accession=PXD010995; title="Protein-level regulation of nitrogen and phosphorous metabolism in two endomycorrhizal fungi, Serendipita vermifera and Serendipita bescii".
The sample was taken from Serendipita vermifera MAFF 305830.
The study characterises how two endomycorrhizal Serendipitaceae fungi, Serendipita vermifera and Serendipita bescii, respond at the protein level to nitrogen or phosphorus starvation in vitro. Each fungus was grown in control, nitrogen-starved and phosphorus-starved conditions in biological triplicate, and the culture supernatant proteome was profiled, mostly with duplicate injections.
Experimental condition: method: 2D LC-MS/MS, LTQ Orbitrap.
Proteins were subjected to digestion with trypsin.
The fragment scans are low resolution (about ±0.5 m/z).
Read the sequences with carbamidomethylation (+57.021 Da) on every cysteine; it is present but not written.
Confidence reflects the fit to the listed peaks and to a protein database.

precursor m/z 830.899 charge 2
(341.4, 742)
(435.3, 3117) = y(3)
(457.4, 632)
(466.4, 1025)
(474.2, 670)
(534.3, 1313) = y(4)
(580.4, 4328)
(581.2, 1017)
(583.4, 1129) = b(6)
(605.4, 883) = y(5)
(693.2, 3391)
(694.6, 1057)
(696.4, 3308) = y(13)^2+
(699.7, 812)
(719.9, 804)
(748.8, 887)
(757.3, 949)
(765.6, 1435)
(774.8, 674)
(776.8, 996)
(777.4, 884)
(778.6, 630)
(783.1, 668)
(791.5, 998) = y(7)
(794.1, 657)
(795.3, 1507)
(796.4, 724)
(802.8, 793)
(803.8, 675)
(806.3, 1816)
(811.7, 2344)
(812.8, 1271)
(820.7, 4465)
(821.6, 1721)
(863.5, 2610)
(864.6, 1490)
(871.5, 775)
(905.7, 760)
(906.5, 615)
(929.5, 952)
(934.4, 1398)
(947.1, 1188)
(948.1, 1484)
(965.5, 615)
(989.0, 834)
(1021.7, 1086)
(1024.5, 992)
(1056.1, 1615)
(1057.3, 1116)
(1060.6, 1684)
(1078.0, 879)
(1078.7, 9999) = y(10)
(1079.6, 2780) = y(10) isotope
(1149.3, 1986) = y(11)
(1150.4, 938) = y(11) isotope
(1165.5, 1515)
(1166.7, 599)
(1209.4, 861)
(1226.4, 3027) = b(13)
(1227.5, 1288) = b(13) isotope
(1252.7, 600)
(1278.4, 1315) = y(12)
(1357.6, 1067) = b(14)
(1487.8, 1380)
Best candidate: VAVIEAGDDGEAVMER (prob. 99%)
Modifications: none | Intensity explained: 35% | Species: Serendipita vermifera | Stretches of unproven order: V1-V3, G7-D9, G10-E11, E15-R16